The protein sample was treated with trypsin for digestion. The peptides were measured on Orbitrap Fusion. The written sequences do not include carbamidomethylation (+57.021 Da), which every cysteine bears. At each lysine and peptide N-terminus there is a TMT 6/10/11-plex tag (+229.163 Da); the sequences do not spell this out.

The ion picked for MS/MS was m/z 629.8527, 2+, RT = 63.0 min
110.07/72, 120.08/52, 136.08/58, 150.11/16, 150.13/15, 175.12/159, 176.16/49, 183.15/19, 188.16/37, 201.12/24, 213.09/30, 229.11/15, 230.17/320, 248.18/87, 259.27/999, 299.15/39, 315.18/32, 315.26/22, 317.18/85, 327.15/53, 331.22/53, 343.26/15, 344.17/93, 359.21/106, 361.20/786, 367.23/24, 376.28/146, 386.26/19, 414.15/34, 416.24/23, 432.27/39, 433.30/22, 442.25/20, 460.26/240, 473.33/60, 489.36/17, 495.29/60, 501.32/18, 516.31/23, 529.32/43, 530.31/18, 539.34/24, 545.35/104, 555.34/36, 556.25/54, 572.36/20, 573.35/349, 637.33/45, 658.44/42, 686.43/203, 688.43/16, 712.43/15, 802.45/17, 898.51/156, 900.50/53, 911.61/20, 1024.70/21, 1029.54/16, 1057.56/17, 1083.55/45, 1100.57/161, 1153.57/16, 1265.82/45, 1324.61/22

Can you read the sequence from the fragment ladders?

Precursor m/z = 629.8527, charge = 2+, neutral mass = 1257.691 Da.

y-ion ladder, read starting at the C-terminus, from H2O plus a proton (19.018):
y1 175.12: +156.10 = R
y2 361.20: +186.08 = W
y ion 900.50: +539.30 = unidentified residues
Beyond the last y ion, up to the whole peptide (MH+): 358.20 = E with the terminal +229.16

b series, read from the N-terminus, beginning at a proton (1.007):
b1 359.21: +358.20 = E with the terminal +229.16
b2 460.26: +101.05 = T
b3 573.35: +113.09 = L/I
b4 686.43: +113.08 = L/I
b6 898.51: +212.08 = a gap that fits D + P (order open)
Last b ion to whole peptide (MH+, less water): 342.18 = a gap that fits R + W (order open)

Together the steps give ETLL[gap 212.08]WR, with each open stretch written as its mass. L is written for L/I.

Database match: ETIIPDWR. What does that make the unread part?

PD accounts for the 212.08 gap (calc. 212.080).
Calculated mass 1257.692 Da; observed 1257.691 Da.

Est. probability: 0.99
Fragment annotation: 175.12 y1; 213.09 int. PD; 230.17 cleaved tag; 331.22 a1; 344.17 y2-NH3; 359.21 b1; 361.20 y2; 432.27 a2; 442.25 b2-H2O; 460.26 b2; 545.35 a3; 555.34 b3-H2O; 556.25 y4-NH3; 573.35 b3; 658.44 a4; 686.43 b4; 898.51 b6; 900.50 y7